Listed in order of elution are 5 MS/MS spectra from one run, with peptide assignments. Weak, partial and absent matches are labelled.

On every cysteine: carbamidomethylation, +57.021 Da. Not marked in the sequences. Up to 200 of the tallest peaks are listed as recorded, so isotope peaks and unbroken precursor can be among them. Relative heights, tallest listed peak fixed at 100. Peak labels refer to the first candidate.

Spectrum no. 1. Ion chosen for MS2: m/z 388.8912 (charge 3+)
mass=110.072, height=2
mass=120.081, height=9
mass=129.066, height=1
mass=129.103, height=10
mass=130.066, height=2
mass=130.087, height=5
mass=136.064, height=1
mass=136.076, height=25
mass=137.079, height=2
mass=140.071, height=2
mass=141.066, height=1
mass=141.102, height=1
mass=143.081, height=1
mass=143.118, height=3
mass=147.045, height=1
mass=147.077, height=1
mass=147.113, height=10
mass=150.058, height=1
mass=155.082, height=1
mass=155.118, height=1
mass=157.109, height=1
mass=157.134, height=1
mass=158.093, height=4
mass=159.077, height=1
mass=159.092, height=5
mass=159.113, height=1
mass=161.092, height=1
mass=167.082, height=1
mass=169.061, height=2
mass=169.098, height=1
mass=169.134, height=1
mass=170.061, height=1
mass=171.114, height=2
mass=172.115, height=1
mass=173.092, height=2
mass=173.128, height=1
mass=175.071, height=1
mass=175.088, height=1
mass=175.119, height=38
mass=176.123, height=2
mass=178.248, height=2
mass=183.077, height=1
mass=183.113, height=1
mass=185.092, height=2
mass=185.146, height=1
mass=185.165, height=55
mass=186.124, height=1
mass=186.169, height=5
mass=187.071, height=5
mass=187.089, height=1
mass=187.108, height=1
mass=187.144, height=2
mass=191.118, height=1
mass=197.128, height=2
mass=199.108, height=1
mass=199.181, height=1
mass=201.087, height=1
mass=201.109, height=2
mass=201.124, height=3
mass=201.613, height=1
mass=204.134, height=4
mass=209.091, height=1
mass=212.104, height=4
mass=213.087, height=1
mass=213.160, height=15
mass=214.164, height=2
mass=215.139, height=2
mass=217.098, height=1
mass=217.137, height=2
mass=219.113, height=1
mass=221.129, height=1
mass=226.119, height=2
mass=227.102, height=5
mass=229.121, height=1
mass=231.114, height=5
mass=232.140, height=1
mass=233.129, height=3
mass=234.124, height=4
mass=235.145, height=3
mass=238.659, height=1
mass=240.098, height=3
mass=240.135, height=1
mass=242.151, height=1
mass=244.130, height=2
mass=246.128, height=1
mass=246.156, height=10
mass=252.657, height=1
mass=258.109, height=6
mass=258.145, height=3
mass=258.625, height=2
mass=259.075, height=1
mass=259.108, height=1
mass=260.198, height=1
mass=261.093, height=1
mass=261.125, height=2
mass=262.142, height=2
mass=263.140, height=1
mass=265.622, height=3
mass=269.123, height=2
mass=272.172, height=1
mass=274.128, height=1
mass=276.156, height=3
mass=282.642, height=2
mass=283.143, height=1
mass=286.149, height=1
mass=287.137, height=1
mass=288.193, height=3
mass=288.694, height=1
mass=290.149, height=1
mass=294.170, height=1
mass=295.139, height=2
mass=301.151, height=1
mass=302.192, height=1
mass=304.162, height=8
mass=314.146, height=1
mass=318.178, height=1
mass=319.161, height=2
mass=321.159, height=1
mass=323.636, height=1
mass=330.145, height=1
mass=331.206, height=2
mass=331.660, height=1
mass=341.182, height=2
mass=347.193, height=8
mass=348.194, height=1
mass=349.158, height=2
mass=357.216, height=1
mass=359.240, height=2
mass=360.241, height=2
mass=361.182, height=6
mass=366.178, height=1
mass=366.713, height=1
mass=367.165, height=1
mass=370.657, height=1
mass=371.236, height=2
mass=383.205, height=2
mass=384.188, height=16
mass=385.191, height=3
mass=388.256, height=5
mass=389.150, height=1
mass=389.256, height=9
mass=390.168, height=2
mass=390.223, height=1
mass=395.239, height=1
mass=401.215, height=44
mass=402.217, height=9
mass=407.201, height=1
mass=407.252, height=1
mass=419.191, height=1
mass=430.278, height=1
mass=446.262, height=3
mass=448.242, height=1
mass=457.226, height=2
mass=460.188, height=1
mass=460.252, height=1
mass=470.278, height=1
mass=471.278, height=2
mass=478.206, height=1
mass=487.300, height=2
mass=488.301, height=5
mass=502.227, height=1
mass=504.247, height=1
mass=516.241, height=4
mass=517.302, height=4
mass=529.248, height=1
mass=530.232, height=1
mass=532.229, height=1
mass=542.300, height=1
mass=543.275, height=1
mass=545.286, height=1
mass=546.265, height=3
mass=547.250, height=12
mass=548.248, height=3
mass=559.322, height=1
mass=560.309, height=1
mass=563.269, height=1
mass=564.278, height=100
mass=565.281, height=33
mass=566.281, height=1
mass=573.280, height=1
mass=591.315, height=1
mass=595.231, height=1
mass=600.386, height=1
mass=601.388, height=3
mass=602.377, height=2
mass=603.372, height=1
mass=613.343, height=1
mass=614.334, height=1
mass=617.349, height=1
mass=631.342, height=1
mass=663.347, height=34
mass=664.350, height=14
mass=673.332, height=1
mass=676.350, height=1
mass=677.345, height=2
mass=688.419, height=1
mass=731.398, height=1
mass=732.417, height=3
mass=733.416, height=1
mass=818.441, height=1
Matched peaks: 110.07 Imm-H, 129.10 y1-H2O+, 130.09 y1-NH3+, 147.11 y1+, 186.12 y2-H2O+, 187.11 y2-NH3+, 204.13 y2+, 252.66 b4++, 276.16 b2-H2O+, 294.17 b2+, 301.15 y3-H2O+, 302.19 b5++, 319.16 y3+, 366.71 b6++, 407.25 b3+, 543.28 y5-H2O+, 603.37 b5+, 732.42 b6+, 733.42 b6+ isotope
Candidate: HRLPVEIDGK via the M+1 peak
How sure: tentative
Close rivals: n/a
Precursor neutral mass: 1163.652 Da (M+1 peak)

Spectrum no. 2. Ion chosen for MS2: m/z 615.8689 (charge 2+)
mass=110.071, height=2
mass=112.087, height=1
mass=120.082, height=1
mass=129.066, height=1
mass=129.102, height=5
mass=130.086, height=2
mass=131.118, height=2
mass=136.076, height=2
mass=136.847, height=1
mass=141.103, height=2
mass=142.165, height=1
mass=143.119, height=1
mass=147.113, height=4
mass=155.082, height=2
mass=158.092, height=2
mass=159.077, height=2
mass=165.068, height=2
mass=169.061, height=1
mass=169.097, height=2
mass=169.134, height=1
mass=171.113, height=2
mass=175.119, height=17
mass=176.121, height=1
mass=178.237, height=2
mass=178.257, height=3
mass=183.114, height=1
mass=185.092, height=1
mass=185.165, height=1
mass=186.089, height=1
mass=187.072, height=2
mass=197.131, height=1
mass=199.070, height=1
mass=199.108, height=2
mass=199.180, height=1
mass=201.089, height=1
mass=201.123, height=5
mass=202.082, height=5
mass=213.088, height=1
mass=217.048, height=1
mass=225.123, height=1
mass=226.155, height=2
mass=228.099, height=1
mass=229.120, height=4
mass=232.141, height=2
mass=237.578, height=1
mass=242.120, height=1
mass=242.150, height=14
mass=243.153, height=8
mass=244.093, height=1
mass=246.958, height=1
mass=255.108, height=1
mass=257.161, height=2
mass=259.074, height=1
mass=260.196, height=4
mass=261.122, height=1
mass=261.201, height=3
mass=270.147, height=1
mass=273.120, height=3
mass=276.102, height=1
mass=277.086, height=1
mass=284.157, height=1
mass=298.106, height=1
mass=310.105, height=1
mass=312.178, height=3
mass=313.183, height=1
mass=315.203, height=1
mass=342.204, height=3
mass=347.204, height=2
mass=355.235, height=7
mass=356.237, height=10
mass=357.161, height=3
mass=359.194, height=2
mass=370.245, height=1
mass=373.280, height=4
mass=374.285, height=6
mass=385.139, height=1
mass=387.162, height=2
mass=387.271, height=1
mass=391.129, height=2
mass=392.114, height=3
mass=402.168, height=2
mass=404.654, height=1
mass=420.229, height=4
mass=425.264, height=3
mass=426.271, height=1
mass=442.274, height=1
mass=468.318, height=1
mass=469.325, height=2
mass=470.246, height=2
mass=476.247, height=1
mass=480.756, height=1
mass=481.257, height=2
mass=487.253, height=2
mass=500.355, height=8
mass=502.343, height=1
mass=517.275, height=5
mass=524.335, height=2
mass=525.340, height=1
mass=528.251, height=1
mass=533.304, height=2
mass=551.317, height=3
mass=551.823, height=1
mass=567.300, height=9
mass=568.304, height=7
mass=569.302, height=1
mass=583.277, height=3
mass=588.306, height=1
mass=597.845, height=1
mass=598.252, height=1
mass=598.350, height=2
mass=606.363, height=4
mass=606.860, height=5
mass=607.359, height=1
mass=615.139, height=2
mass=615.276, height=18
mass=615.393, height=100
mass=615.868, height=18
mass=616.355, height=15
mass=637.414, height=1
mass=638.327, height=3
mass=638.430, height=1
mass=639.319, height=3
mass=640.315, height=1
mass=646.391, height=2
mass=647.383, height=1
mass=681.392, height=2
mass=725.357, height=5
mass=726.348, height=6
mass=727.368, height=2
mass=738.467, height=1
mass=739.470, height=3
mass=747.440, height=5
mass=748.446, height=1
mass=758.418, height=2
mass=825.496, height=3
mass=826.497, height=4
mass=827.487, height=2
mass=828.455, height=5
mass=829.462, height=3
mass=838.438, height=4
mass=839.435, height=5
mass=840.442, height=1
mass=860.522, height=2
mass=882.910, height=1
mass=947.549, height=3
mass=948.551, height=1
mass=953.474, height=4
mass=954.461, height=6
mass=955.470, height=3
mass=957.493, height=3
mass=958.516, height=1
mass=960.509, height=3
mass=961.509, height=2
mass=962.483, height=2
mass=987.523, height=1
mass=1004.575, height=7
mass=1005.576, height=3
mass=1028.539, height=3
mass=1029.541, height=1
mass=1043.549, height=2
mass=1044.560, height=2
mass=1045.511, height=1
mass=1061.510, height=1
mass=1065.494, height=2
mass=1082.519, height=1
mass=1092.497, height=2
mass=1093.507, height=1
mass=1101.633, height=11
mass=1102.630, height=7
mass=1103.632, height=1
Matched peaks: 112.09 Imm-R-NH3, 158.09 y1-NH3+, 175.12 y1+, 176.12 y1+ isotope, 226.16 b2+, 257.16 y2-NH3+, 284.16 b6-NH3++, 359.19 int(GSLT), 533.30 y5+, 551.32 y11++, 551.82 y11++ isotope, 606.36 prec-H2O++, 606.86 prec-H2O++ isotope, 607.36 prec-H2O++ 2nd isotope, 646.39 y6+, 747.44 y7+, 748.45 y7+ isotope, 860.52 y8+, 947.55 y9+, 948.55 y9+ isotope, 1004.58 y10+, 1005.58 y10+ isotope, 1101.63 y11+, 1102.63 y11+ isotope, 1103.63 y11+ 2nd isotope
Candidate: KPGSLTITSAVR via the M+1 peak
How sure: confident
Close rivals: n/a
Precursor neutral mass: 1229.723 Da (M+1 peak)

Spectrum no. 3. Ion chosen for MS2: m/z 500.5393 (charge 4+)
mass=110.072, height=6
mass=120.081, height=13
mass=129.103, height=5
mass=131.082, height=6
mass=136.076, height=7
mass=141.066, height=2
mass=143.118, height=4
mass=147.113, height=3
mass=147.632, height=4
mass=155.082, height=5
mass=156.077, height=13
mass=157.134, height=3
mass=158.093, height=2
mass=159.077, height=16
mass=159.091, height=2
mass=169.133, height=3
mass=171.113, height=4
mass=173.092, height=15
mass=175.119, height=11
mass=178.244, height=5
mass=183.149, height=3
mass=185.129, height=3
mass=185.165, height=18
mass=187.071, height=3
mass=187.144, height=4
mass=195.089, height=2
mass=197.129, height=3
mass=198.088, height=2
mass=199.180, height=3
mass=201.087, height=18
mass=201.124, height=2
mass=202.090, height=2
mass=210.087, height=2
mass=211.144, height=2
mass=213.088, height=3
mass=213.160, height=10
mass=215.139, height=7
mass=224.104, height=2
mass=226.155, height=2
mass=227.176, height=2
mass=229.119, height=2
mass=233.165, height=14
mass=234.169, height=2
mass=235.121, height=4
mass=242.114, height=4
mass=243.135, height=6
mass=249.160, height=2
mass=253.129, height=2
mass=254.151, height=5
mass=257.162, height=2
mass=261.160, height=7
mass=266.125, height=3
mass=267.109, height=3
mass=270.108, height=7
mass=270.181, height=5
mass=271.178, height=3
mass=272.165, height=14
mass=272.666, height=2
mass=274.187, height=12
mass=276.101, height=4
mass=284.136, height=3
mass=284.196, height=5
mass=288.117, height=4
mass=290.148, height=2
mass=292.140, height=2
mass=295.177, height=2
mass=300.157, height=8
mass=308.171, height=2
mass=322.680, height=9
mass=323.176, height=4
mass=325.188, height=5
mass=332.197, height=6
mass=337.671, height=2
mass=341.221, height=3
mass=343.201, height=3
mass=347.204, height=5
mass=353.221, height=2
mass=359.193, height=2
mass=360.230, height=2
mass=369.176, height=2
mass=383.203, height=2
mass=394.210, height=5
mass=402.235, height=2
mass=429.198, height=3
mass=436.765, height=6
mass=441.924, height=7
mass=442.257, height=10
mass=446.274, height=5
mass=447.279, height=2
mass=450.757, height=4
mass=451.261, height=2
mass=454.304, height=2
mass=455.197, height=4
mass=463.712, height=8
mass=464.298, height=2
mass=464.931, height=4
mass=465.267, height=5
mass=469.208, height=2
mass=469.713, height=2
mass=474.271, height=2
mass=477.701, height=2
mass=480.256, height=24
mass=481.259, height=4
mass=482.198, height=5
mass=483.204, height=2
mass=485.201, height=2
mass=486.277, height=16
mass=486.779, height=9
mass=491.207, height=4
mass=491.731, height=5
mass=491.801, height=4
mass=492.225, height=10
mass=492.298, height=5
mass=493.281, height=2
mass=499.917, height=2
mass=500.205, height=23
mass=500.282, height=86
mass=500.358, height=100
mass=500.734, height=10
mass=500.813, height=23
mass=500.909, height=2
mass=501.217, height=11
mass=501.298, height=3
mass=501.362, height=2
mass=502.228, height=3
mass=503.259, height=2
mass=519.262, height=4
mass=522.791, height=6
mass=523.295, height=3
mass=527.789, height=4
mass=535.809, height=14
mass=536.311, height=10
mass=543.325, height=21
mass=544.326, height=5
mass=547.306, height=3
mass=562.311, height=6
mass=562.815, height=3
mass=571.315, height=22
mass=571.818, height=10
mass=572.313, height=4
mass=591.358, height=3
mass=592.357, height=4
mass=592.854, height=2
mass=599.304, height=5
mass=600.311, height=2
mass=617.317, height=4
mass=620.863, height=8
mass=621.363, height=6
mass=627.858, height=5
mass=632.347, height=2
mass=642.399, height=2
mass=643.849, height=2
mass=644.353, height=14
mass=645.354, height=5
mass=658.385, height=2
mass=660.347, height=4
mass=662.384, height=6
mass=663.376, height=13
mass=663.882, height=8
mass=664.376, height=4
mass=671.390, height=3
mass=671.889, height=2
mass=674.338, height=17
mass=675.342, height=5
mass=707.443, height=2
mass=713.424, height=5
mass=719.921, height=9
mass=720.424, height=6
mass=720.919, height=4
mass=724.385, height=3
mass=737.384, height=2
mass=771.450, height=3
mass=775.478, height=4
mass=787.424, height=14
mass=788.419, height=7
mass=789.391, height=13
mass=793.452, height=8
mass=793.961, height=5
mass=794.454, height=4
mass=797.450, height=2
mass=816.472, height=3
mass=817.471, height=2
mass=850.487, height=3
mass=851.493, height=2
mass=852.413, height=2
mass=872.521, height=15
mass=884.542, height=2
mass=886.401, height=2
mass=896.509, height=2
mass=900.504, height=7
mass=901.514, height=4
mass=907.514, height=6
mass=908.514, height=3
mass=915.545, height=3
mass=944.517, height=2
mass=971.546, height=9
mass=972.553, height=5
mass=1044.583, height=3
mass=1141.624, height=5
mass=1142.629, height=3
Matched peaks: 110.07 Imm-H, 120.08 Imm-F, 158.09 y1-NH3+, 173.09 a2+, 175.12 y1+, 201.09 b2+, 202.09 b2+ isotope, 266.13 int(GHA), 272.17 y5++, 272.67 y5++ isotope, 292.14 int(PHG), 300.16 b3+, 308.17 int(HAV), 332.20 int(FIA), 347.20 y3+, 360.23 int(VIF), 429.20 int(PHGH), 446.27 y4+, 447.28 y4+ isotope, 522.79 y10++, 523.30 y10++ isotope, 543.33 y5+, 544.33 y5+ isotope, 562.31 y11-H2O++, 562.82 y11-H2O++ isotope, 571.32 y11++, 571.82 y11++ isotope, 599.30 int(PHGHAV), 600.31 int(PHGHAV) isotope, 627.86 y12++, 642.40 y6+, 663.38 y13++, 663.88 y13++ isotope, 713.42 y7+, 719.92 y14++, 720.42 y14++ isotope, 720.92 y14++ 2nd isotope, 793.45 y15++, 793.96 y15++ isotope, 850.49 y8+, 851.49 y8+ isotope, 907.51 y9+, 908.51 y9+ isotope, 1141.62 y11+, 1142.63 y11+ isotope
Candidate: AEVIFIALPHGHAVPVATR via the M+1 peak
How sure: confident
Close rivals: n/a
Precursor neutral mass: 1998.128 Da (M+1 peak)

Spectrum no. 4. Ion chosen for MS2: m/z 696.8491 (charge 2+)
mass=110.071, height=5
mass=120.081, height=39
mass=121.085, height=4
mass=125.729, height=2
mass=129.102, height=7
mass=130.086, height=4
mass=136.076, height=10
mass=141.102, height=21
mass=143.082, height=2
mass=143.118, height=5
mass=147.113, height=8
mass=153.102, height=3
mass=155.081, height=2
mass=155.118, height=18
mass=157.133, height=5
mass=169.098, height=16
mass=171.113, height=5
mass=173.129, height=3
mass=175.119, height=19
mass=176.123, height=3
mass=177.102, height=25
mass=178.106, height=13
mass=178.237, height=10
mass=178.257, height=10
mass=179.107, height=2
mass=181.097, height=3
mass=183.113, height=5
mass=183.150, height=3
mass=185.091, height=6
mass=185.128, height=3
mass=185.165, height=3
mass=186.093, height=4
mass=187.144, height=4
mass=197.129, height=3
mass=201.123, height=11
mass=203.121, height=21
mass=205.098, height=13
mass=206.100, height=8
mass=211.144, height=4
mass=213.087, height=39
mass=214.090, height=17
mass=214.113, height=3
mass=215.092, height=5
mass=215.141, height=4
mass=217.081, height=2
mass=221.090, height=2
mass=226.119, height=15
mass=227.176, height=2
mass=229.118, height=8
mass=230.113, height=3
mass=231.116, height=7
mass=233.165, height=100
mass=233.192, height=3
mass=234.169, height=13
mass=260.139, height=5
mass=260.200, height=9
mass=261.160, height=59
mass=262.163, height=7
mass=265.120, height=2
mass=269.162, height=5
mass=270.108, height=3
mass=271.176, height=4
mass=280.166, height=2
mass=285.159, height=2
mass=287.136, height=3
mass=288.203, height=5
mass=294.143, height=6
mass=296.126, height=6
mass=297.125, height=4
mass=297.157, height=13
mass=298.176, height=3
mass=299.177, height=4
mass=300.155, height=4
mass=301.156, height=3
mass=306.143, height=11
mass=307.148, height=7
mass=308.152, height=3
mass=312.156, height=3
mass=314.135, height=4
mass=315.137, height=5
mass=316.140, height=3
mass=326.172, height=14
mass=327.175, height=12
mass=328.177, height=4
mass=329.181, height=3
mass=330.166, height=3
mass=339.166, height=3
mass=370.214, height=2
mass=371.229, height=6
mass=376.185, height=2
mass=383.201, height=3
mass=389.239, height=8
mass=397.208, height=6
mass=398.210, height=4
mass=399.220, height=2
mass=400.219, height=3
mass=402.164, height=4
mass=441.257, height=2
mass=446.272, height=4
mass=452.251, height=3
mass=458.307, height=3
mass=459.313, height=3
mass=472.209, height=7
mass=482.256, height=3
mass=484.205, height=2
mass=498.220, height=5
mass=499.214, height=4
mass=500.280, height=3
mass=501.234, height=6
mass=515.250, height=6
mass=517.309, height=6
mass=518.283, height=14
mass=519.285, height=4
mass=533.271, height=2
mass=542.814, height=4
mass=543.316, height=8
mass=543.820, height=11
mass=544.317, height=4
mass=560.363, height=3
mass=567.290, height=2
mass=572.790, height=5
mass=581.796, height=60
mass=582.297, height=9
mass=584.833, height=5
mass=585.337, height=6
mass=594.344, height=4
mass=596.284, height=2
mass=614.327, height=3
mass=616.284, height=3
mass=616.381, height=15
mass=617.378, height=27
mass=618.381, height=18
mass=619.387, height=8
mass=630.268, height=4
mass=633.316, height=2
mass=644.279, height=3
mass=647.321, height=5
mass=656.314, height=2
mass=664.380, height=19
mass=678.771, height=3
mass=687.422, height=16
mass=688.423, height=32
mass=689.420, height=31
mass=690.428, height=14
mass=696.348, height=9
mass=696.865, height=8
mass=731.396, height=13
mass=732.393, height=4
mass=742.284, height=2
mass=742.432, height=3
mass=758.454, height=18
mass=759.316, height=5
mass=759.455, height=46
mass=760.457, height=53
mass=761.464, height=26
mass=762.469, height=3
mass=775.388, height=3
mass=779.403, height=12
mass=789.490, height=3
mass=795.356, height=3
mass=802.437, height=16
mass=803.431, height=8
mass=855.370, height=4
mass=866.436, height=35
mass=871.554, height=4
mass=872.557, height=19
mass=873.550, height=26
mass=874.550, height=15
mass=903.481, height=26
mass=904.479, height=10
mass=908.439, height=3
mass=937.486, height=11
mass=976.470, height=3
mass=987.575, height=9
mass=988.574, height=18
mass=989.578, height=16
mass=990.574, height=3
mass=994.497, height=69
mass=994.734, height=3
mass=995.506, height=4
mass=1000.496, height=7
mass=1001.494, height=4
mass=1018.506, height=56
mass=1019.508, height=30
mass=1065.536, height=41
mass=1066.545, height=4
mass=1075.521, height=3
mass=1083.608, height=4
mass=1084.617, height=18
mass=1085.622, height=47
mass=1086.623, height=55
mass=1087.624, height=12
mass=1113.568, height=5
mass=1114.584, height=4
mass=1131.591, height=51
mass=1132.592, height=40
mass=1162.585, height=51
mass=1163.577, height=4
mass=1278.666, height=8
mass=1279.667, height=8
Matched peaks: 120.08 Imm-F, 121.09 Imm-F isotope, 175.12 y1+, 176.12 y1+ isotope, 203.12 a2+, 226.12 int(PAG), 230.11 int(ASA), 231.12 b2+, 271.18 y2-NH3+, 287.14 int(AGAS), 288.20 y2+, 297.16 int(PAGA), 306.14 int(FAS), 446.27 y4+, 499.21 int(PAGASD), 500.28 y5-NH3+, 517.31 y5+, 533.27 y11++, 572.79 y12-H2O++, 581.80 y12++, 582.30 y12++ isotope, 596.28 b7-H2O+, 647.32 y13++, 664.38 y6+, 779.40 y7+, 866.44 y8+, 994.50 y10+, 995.51 y10+ isotope, 1065.54 y11+, 1066.55 y11+ isotope, 1162.59 y12+
Candidate: VMPAGASDFASALR
How sure: confident
Close rivals: n/a
Precursor neutral mass: 1391.684 Da

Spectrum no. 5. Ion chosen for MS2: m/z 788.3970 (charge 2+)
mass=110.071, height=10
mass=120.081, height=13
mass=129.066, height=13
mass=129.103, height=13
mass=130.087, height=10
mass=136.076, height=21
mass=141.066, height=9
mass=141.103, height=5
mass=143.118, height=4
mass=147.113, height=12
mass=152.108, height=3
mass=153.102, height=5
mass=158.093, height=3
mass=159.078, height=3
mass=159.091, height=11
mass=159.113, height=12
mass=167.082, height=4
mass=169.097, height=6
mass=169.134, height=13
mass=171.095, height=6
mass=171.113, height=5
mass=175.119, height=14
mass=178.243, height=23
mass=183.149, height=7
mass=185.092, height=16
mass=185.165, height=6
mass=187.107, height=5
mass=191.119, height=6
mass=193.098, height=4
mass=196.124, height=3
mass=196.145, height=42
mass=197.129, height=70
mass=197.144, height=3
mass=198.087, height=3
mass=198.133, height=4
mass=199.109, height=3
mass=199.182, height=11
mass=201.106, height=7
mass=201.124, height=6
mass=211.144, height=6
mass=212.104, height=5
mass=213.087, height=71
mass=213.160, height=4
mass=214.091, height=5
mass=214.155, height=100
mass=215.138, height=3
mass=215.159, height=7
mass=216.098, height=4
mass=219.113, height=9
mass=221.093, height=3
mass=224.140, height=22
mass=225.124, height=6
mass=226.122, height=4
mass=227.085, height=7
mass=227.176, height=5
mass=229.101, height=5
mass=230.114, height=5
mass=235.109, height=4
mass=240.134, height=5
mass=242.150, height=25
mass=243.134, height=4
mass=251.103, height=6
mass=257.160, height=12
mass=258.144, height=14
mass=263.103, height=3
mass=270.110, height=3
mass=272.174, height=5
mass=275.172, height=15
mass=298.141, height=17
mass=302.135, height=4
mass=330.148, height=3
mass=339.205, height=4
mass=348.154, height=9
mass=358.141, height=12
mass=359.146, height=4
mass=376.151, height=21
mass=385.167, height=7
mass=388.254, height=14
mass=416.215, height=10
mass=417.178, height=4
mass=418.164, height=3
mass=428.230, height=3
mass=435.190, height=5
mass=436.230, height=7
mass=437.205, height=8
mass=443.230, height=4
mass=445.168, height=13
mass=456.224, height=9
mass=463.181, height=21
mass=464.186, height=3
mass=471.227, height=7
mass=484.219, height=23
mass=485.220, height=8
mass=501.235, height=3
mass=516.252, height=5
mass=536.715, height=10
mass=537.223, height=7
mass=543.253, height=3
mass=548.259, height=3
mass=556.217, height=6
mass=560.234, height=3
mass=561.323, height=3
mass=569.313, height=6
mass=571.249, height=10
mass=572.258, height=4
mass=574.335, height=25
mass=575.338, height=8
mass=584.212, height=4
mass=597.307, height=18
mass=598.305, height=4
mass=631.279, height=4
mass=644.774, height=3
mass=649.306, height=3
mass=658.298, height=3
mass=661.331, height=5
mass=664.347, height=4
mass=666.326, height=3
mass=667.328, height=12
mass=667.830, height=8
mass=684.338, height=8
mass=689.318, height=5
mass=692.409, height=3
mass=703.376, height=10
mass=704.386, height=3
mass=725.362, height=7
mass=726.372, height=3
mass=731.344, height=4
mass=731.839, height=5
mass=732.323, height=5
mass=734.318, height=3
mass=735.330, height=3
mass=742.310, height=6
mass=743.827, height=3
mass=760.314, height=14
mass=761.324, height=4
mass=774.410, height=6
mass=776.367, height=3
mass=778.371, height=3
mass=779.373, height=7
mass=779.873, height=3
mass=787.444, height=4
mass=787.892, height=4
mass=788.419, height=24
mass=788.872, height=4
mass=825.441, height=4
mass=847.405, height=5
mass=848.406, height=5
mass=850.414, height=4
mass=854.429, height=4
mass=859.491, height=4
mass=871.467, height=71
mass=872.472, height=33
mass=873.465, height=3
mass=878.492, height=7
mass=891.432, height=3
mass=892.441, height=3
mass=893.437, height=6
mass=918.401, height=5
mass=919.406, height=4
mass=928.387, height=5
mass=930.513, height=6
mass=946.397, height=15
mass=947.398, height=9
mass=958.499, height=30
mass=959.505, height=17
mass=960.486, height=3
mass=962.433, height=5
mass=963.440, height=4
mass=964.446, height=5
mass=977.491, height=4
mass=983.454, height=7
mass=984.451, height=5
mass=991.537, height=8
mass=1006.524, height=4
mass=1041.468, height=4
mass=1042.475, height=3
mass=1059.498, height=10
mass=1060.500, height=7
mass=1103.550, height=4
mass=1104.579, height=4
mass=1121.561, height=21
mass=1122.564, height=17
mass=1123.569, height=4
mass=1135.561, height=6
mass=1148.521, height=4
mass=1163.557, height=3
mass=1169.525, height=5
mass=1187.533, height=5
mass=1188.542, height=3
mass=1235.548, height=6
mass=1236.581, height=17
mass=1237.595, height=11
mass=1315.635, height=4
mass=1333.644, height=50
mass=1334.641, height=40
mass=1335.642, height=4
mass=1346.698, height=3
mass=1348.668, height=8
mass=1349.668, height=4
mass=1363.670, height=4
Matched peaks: 129.10 y1-H2O+, 130.09 y1-NH3+, 136.08 Imm-Y, 147.11 y1+, 159.09 Imm-W, 214.16 a2+, 215.16 a2+ isotope, 224.14 b2-H2O+, 225.12 b2-NH3+, 242.15 b2+, 257.16 y2-H2O+, 258.14 y2-NH3+, 275.17 y2+, 298.14 int(PAE), 330.15 int(YSP-H2O), 339.21 b3+, 348.15 int(YSP), 376.15 int(PDY), 388.25 y3+, 428.23 int(WIQ), 437.21 b4-NH3+, 463.18 int(PDYS), 464.19 int(PDYS) isotope, 484.22 int(PAEW), 485.22 int(PAEW) isotope, 560.23 int(PDYSP), 574.34 y4+, 575.34 y4+ isotope, 597.31 int(PAEWI), 598.31 int(PAEWI) isotope, 667.33 y11++, 667.83 y11++ isotope, 703.38 y5+, 725.36 int(PAEWIQ), 774.41 y6+, 779.37 prec-NH3++, 779.87 prec-NH3++ isotope, 787.89 prec++, 871.47 y7+, 872.47 y7+ isotope, 958.50 y8+, 959.51 y8+ isotope, 983.45 b9-H2O+, 984.45 b9-H2O+ isotope, 1103.55 y9-H2O+, 1121.56 y9+, 1122.56 y9+ isotope, 1123.57 y9+ 2nd isotope, 1169.53 b10-H2O+, 1187.53 b10+, 1188.54 b10+ isotope, 1236.58 y10+, 1237.60 y10+ isotope, 1315.64 y11-H2O+, 1333.64 y11+, 1334.64 y11+ isotope, 1335.64 y11+ 2nd isotope
Candidate: QLPDYSPAEWIQK via the M+1 peak
How sure: confident
Close rivals: n/a
Precursor neutral mass: 1574.779 Da (M+1 peak)

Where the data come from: Species: Moorella thermoacetica ATCC 39073. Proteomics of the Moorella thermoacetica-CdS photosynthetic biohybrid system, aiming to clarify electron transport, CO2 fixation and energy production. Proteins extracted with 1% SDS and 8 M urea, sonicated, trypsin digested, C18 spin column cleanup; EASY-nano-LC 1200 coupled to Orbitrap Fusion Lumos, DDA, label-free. Recorded for this sample: strain: ATCC 39073. Digestion was done with trypsin. MS/MS on Orbitrap Fusion Lumos, fragmentation by HCD.